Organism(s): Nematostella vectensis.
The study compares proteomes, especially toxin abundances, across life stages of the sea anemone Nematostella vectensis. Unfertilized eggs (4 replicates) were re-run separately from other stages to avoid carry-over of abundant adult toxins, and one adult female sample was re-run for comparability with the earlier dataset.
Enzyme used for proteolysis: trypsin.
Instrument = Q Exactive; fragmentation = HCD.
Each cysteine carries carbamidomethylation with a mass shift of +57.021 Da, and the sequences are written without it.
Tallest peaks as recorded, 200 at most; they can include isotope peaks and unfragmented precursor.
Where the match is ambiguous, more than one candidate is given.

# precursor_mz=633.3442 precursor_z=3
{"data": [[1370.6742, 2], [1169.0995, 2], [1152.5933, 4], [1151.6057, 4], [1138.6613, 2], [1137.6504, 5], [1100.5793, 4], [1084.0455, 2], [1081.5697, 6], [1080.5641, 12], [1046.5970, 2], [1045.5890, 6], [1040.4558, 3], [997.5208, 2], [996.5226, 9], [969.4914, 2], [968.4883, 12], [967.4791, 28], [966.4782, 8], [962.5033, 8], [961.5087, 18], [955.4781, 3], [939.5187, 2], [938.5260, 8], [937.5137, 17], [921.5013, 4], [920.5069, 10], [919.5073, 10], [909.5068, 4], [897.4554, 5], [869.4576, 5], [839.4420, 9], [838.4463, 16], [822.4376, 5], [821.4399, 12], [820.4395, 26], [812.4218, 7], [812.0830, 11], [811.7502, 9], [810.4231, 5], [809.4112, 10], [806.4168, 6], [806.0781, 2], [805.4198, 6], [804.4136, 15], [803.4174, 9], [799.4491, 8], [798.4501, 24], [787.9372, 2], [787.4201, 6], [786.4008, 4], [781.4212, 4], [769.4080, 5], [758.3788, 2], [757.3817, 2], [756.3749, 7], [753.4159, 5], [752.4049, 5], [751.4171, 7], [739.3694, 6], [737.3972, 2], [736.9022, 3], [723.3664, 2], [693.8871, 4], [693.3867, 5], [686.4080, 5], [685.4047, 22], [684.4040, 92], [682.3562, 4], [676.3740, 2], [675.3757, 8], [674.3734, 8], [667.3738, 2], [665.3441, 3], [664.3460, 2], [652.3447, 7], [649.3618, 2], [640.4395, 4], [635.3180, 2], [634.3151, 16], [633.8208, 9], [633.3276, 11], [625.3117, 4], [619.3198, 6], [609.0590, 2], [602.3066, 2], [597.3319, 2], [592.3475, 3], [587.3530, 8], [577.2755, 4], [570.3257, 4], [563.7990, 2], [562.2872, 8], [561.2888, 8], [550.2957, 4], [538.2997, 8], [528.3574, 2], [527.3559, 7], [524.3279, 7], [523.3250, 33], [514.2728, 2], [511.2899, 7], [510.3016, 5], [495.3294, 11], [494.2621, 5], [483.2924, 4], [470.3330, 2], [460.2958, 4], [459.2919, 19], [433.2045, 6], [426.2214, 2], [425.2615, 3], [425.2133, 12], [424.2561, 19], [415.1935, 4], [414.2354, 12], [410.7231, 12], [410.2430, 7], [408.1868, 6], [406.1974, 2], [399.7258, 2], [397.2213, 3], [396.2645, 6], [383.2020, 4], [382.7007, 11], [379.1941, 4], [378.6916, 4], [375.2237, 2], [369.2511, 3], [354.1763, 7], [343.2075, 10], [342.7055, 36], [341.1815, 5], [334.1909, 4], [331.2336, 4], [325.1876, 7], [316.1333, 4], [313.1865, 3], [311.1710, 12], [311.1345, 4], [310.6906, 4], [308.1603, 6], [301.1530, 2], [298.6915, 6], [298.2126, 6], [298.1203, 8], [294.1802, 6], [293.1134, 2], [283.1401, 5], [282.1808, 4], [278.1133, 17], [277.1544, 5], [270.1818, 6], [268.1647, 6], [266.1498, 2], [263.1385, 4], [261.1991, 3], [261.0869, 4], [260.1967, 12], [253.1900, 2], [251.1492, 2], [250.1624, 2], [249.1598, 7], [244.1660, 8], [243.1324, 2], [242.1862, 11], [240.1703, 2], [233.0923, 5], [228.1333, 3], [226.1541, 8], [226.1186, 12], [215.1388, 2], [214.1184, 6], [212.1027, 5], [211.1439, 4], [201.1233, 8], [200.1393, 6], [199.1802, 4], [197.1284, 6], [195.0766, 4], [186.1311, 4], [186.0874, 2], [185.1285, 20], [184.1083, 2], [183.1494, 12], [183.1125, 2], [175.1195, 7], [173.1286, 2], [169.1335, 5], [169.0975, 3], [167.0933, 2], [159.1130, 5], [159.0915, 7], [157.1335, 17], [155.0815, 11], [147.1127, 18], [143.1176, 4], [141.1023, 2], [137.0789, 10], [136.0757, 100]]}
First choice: VPVNLPMSVYNPQGAAIK 0.99
Formula: C86H140N22O24S | Explained intensity: 54% | Backbone bonds with an ion: 13 of 17 | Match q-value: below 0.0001 | Source protein: Alpha-mannosidase (NEMVEDRAFT_v1g244860, A7SFA1) | Location: 503-520 | Species: Nematostella vectensis | Neutral mass: 1897.011 Da
Ions assigned:
136.08	imm Y
684.40	y7
342.71	y7^2
523.33	b5
820.44	b8-H2O
798.45	y8
685.40	y7 M+1
185.13	internal AI
459.29	y5
424.26	internal PVNL
961.51	y9
147.11	y1
937.51	b9
157.13	internal AI-CO
278.11	internal YN
838.45	b8
260.20	y2
226.12	internal PQ
311.17	internal PVN
183.15	internal LP-CO
425.21	internal PQGAA
821.44	b8-H2O M+1
242.19	y2-H2O
495.33	a5
137.08	imm Y M+1
919.51	b9-H2O
920.51	b9-H2O M+1
343.21	y7^2 M+1
839.44	b8 M+1
587.35	y6
298.12	internal PMS-H2O
538.30	internal PQGAAI
799.45	y8 M+1
325.19	internal NLP
410.24	b4
751.42	b7
354.18	internal PQGA
652.34	internal PVNLPM
524.33	b5 M+1
294.18	y6^2
197.13	b2
200.14	internal NL-CO
214.12	internal VN
686.41	y7 M+2
169.13	a2
212.10	internal NP
822.44	b8-H2O M+2
283.14	internal PQG
186.13	internal AI M+1
331.23	y3
570.33	y6-NH3
316.13	internal PMS
460.30	y5 M+1
781.42	y8-NH3
211.14	internal LP
263.14	internal VY
1100.58	b10
334.19	y7-NH3^2
228.13	internal NL
425.26	internal PVNL M+1
313.19	internal GAAI
261.20	y2 M+1
184.11	internal NP-CO
399.73	y8^2
186.09	internal QG
667.37	y7-NH3